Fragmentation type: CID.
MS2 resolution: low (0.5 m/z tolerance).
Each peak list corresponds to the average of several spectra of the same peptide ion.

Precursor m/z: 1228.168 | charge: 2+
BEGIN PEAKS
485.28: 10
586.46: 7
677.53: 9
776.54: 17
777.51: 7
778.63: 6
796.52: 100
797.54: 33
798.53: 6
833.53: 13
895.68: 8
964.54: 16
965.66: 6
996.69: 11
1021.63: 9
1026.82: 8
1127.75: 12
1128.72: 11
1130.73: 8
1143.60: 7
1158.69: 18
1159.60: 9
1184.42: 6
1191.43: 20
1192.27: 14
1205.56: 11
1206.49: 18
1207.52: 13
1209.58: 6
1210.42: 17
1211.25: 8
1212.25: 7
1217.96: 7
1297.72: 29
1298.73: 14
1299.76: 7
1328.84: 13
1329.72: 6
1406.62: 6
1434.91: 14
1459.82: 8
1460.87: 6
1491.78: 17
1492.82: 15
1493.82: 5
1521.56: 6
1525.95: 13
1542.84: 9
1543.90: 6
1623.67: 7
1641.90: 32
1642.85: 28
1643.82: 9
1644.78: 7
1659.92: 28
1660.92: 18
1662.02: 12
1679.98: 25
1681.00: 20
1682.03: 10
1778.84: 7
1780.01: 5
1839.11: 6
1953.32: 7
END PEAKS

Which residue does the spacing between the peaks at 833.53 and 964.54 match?
Delta = 131.01; match: methionine (M) (residue mass 131.04).

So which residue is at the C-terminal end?
R (arginine).

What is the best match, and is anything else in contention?
[iTRAQ8plex]-VC[Carbamidomethyl]LVGMGHGIMTVPLTPAAAR [99%]

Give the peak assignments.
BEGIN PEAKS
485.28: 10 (y5)
586.46: 7 (y6)
677.53: 9 (b3)
776.54: 17 (b4)
777.51: 7 (b4 iso1)
778.63: 6 (?)
796.52: 100 (y8)
797.54: 33 (y8 iso1)
798.53: 6 (?)
833.53: 13 (b5)
895.68: 8 (y9)
964.54: 16 (b6)
965.66: 6 (b6 iso1)
996.69: 11 (y10)
1021.63: 9 (b7)
1026.82: 8 (y20++)
1127.75: 12 (y11)
1128.72: 11 (?)
1130.73: 8 (a8)
1143.60: 7 (?)
1158.69: 18 (b8)
1159.60: 9 (b8 iso1)
1184.42: 6 (?)
1191.43: 20 (?)
1192.27: 14 (?)
1205.56: 11 (?)
1206.49: 18 (?)
1207.52: 13 (?)
1209.58: 6 (?)
1210.42: 17 (?)
1211.25: 8 (?)
1212.25: 7 (?)
1217.96: 7 (?)
1297.72: 29 (y13)
1298.73: 14 (y13 iso1)
1299.76: 7 (?)
1328.84: 13 (b10)
1329.72: 6 (b10 iso1)
1406.62: 6 (?)
1434.91: 14 (y14)
1459.82: 8 (b11)
1460.87: 6 (b11 iso1)
1491.78: 17 (y15)
1492.82: 15 (y15 iso1)
1493.82: 5 (?)
1521.56: 6 (?)
1525.95: 13 (?)
1542.84: 9 (b12-H2O)
1543.90: 6 (b12-H2O iso1)
1623.67: 7 (?)
1641.90: 32 (b13-H2O)
1642.85: 28 (b13-H2O iso1)
1643.82: 9 (?)
1644.78: 7 (?)
1659.92: 28 (b13)
1660.92: 18 (b13 iso1)
1662.02: 12 (?)
1679.98: 25 (y17)
1681.00: 20 (y17 iso1)
1682.03: 10 (?)
1778.84: 7 (?)
1780.01: 5 (?)
1839.11: 6 (?)
1953.32: 7 (?)
END PEAKS